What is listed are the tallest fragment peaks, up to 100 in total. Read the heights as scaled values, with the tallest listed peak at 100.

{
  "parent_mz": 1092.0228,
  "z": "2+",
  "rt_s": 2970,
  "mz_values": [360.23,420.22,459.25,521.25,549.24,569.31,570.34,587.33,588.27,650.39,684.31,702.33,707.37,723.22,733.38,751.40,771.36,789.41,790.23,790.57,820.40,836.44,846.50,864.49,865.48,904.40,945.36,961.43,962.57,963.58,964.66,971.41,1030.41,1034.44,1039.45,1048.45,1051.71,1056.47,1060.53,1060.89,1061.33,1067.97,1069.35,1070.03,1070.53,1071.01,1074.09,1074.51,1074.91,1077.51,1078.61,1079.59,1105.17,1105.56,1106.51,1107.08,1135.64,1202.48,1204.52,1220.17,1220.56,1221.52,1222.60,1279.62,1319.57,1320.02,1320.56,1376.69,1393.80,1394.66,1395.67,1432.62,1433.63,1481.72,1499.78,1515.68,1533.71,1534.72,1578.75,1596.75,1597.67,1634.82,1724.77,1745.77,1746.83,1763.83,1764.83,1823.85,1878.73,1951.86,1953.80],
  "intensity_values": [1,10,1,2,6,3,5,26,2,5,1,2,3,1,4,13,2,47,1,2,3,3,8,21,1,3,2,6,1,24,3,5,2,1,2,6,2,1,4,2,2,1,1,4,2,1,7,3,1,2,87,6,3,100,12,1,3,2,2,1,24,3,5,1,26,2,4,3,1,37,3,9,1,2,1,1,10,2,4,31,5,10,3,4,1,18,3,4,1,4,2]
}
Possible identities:
1. (tmtpro)-DETTIVDGSGDSDQVQGR: very strong, 99%
Modifications: a TMTpro tag on the N-terminus
Chemical formula: C81[13C]7H144N24[15N]2O38
Theoretical neutral mass: 2182.0310 Da
Precursor mass error: +0.0 ppm
Matched intensity: 89%
Source protein: Chaperonin GroEL (groEL, A0A291QB28)
Organism: Streptomyces formicae
Neutral mass: 2182.031 Da
Order not fixed by the main ion series: G17-R18
Fragment assignments: 360.23: y3; 459.25: y4; 587.33: y5; 702.33: y6; 789.41: y7; 904.40: y8; 961.43: y9; 1048.45: y10; 1105.56: y11; 1220.56: y12; 1319.57: y13; 1432.62: y14; 1533.71: y15; 1634.82: y16; 1763.83: y17; 420.22: b1; 549.24: b2; 650.39: b3; 751.40: b4; 864.49: b5; 963.58: b6; 1078.61: b7; 1135.64: b8; 1222.60: b9; 1279.62: b10; 1394.66: b11; 1481.72: b12; 1596.75: b13; 1724.77: b14; 1823.85: b15; 1951.86: b16; 569.31: y5-18; 570.34: y5-17; 1745.77: y17-18; 733.38: b4-18; 846.50: b5-18; 1060.53: b7-18; 1204.52: b9-18; 1376.69: b11-18; 1578.75: b13-18; 836.44: a5; 588.27: y5+i; 790.23: y7+i; 865.48: b5+i; 962.57: y9+i; 964.66: b6+i; 1079.59: b7+i; 1106.51: y11+i; 1221.52: y12+i; 1395.67: b11+i; 1433.63: y14+i; 1534.72: y15+i; 1597.67: b13+i; 1764.83: y17+i

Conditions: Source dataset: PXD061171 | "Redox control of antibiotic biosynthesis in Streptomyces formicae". Biological source: Streptomyces formicae. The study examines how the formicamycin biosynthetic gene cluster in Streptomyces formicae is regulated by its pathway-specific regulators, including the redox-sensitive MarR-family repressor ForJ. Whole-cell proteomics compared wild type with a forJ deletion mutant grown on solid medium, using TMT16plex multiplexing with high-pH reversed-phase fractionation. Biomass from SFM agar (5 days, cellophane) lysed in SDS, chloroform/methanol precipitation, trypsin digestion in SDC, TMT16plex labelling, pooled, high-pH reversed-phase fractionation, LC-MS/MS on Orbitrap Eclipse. Proteolytic enzyme: trypsin. MS2 spectra: CID, acquired on Orbitrap Eclipse. Fragment masses are of low resolution, good to about 0.5 m/z.